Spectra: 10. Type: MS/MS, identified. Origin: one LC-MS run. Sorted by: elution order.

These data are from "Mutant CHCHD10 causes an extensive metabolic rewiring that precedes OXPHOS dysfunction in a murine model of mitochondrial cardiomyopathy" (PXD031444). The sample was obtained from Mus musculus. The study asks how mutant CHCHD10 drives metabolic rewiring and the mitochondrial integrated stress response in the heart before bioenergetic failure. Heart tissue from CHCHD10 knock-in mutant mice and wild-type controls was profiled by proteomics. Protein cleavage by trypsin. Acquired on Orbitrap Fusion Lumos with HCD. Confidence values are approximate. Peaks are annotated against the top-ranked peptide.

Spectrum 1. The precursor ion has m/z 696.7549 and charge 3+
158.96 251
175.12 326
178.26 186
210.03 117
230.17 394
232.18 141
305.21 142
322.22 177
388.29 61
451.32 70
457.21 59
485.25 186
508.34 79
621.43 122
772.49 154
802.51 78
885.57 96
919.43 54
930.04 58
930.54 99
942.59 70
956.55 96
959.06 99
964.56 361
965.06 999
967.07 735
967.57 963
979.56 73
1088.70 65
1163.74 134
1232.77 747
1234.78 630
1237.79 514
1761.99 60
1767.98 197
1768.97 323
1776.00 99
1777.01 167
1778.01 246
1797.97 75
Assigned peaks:
175.12  y(1)
485.25  y(3)
919.43  y(7)
802.51  b(6)^2
305.21  intact tag
Top candidate: (+304.21)-K(+304.21)K(+304.21)AYAEFYR, 0.90

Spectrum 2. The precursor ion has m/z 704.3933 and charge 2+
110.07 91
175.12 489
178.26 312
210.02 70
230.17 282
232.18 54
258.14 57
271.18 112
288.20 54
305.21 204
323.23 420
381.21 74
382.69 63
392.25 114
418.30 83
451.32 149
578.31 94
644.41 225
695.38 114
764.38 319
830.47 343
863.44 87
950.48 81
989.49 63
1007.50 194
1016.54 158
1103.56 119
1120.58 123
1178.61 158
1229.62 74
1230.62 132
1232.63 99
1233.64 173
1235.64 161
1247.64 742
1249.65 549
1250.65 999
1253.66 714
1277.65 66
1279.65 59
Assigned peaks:
175.12  y(1)
288.20  y(2)
644.41  y(6)
830.47  y(8)
1016.54  y(10)
392.25  b(1)
578.31  b(3)
764.38  b(5)
863.44  b(6)
950.48  b(7)
1007.50  b(8)
1120.58  b(9)
271.18  y(2)-17
989.49  b(8)-18
695.38  p-18^2
258.14  int SGL
305.21  intact tag
Top candidate: (+304.21)-SGEGEVSGLLR, 0.99

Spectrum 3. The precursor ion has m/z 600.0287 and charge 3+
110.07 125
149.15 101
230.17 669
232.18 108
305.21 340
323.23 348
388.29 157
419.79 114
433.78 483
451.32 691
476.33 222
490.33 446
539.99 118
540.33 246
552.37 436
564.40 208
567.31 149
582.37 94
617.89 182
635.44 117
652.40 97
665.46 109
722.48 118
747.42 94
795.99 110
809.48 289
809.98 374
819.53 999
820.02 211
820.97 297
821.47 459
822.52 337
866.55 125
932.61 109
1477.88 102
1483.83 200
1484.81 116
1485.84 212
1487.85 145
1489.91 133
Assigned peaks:
451.32  y(1)
652.40  y(3)
567.31  b(2)
305.21  intact tag
Top candidate: (+304.21)-FDK(+304.21)FNSK(+304.21), 0.85
Likely interfering peptide: (+304.21)-K(+304.21)ELPSALK(+304.21) [z=3] - y(2) 564.40, y(3) 635.44, y(4) 722.48, y(5) 819.53, b(2) 866.55, y(6) 932.61

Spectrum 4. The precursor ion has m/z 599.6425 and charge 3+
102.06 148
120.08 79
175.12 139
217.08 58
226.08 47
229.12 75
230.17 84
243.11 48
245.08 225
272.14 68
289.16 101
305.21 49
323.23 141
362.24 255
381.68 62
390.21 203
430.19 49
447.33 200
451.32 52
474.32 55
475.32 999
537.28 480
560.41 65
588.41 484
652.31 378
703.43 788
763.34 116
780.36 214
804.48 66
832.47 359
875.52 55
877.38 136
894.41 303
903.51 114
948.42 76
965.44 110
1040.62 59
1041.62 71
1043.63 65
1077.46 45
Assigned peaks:
175.12  y(1)
289.16  y(2)
390.21  y(3)
537.28  y(4)
652.31  y(5)
780.36  y(6)
894.41  y(7)
965.44  y(8)
362.24  b(1)
475.32  b(2)
588.41  b(3)
703.43  b(4)
832.47  b(5)
903.51  b(6)
272.14  y(2)-17
763.34  y(6)-17
381.68  y(6)-18^2
877.38  y(7)-17
948.42  y(8)-17
1077.46  y(9)-17
447.33  a(2)
560.41  a(3)
804.48  a(5)
217.08  int DE-28
229.12  int ID
243.11  int NQ
245.08  int DE
102.06  imm(E)
120.08  imm(F)
305.21  intact tag
Top candidate: (+304.21)-GLIDEANQDFTNR, 0.99

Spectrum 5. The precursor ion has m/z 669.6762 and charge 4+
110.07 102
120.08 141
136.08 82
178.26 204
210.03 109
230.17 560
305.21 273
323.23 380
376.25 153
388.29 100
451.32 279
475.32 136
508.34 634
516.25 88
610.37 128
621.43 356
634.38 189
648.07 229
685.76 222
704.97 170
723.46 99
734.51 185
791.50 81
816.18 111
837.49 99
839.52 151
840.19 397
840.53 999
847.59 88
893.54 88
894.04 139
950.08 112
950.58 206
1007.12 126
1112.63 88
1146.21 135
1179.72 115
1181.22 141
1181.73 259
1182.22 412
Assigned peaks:
451.32  y(1)
508.34  y(2)
621.43  y(3)
734.51  y(4)
847.59  y(5)
704.97  y(7)^2
376.25  b(1)
475.32  b(2)
634.38  b(7)^2
610.37  b(9)^3
648.07  b(10)^3
685.76  b(11)^3
723.46  b(12)^3
305.21  intact tag
Top candidate: (+304.21)-AVTSK(+304.21)GDK(+304.21)ELLIGK(+304.21), 0.99

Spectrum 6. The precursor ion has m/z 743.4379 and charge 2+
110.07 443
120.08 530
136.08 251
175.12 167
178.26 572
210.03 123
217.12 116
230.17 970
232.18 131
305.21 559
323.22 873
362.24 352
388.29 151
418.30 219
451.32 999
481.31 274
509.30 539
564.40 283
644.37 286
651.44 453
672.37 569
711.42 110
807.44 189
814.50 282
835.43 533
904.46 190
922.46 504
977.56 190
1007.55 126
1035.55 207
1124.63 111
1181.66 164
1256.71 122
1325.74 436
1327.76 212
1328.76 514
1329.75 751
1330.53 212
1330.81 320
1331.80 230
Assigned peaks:
451.32  y(1)
564.40  y(2)
651.44  y(3)
814.50  y(4)
977.56  y(5)
1124.63  y(6)
362.24  b(1)
509.30  b(2)
672.37  b(3)
835.43  b(4)
922.46  b(5)
1035.55  b(6)
904.46  b(5)-18
481.31  a(2)
644.37  a(3)
807.44  a(4)
120.08  imm(F)
136.08  imm(Y)
305.21  intact tag
Top candidate: (+304.21)-GFYYSLK(+304.21), 0.99

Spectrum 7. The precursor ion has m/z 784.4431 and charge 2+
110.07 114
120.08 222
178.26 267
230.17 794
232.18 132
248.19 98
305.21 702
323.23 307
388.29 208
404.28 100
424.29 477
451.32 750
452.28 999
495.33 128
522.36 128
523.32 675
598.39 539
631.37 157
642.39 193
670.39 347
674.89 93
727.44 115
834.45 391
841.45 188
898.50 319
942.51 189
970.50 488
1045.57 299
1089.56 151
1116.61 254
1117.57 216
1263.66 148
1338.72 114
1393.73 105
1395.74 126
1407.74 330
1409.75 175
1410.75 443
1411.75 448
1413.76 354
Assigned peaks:
451.32  y(1)
598.39  y(2)
727.44  y(3)
898.50  y(5)
1045.57  y(6)
1116.61  y(7)
452.28  b(1)
523.32  b(2)
670.39  b(3)
841.45  b(5)
970.50  b(6)
1117.57  b(7)
424.29  a(1)
495.33  a(2)
642.39  a(3)
942.51  a(6)
1089.56  a(7)
120.08  imm(F)
305.21  intact tag
Top candidate: (+304.21)-FAFNGEFK(+304.21), 0.99

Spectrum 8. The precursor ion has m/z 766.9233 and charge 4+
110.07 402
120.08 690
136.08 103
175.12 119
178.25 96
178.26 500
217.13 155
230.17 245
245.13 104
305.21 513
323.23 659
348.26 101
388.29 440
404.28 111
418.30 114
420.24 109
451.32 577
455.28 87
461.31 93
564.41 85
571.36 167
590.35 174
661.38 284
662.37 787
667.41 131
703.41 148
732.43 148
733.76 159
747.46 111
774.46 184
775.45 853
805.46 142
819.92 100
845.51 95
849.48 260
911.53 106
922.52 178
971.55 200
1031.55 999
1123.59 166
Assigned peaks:
175.12  y(1)
571.36  y(5)
805.46  y(7)
1031.55  y(9)
732.43  y(10)^2
849.48  y(12)^2
971.55  y(14)^2
420.24  b(1)
662.37  b(3)
775.45  b(4)
922.52  b(5)
1123.59  b(7)
747.46  a(4)
217.13  int PF-28
245.13  int PF
667.41  int SFK(+304.21)
911.53  int PFSFK(+304.21)
120.08  imm(F)
136.08  imm(Y)
305.21  intact tag
Top candidate: (+304.21)-DLELFSNPFSFK(+304.21)PEYAPISVR, 0.99

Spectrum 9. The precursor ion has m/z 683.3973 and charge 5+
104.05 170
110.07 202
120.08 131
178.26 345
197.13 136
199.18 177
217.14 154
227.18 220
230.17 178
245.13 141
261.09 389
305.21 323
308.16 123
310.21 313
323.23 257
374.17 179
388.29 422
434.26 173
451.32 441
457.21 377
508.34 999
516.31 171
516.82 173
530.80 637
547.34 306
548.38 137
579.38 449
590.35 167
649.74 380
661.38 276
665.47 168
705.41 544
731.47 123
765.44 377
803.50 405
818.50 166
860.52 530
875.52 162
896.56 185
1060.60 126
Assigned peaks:
451.32  y(1)
508.34  y(2)
579.38  y(3)
765.44  y(5)
434.26  b(1)
547.34  b(2)
705.41  b(4)
818.50  b(5)
875.52  b(6)
1060.60  b(8)
803.50  b(10)^2
860.52  b(11)^2
199.18  int LL-28
217.14  int LM-28
227.18  int LL
245.13  int LM
731.47  int NALK(+304.21)
104.05  imm(M)
120.08  imm(F)
305.21  intact tag
Top candidate: (+304.21)-ELTGLGNALK(+304.21)NPFGNVGLLMGEAGK(+304.21), 0.99

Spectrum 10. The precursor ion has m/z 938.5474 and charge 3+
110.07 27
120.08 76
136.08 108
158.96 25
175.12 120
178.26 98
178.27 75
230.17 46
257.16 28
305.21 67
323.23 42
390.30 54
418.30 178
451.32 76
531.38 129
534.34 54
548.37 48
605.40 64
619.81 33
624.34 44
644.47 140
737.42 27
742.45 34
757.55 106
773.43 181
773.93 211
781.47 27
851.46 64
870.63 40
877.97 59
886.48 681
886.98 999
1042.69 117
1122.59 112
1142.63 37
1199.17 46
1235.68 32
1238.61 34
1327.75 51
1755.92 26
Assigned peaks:
175.12  y(1)
534.34  y(4)
1122.59  y(9)
1235.68  y(10)
773.43  y(13)^2
886.48  y(15)^2
418.30  b(1)
531.38  b(2)
644.47  b(3)
757.55  b(4)
870.63  b(5)
1042.69  b(7)
257.16  y(2)-17
877.97  y(15)-17^2
781.47  b(12)-17^2
390.30  a(1)
120.08  imm(F)
136.08  imm(Y)
305.21  intact tag
773.93  y(13)^2 isotope
886.98  y(15)^2 isotope
Top candidate: (+304.21)-LLLLIGDPEGPRLPYQAEFLVR, 0.99